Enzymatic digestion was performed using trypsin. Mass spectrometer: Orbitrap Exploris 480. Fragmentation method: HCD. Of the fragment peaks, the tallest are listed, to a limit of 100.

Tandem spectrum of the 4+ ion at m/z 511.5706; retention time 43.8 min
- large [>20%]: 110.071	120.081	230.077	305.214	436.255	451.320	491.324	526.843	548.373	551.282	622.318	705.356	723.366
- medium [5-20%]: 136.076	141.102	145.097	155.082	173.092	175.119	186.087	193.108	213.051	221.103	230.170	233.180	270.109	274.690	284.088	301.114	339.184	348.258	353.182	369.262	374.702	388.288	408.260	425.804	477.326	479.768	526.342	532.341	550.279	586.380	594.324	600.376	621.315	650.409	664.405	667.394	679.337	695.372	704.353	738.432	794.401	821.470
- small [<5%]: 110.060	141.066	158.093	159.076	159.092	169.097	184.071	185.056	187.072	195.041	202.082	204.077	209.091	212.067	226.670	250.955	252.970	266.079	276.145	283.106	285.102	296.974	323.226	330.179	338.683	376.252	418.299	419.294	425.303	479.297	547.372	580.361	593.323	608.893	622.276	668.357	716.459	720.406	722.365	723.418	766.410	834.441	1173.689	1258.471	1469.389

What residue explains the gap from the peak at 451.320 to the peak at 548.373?
Observed difference: 97.053. Matching residue: proline (P). Residue mass: 97.053.

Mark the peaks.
{"451.320": "y1 +K[TMTpro]", "548.373": "y2 +P", "274.690": "y2++", "716.459": "y4 +PA", "369.262": "b1++ +[TMTpro]-K[TMTpro]", "425.804": "b2++ +L", "491.324": "b3++ +M", "526.843": "b4++ +A", "600.376": "b5++ +F", "664.405": "b6++ +Q", "120.081": "immonium F", "305.214": "intact tag"}

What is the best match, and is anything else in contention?
[TMTpro]-K[TMTpro]LMAFQPAPK[TMTpro] (99%)

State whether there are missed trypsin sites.
1; cleavage was missed after K1.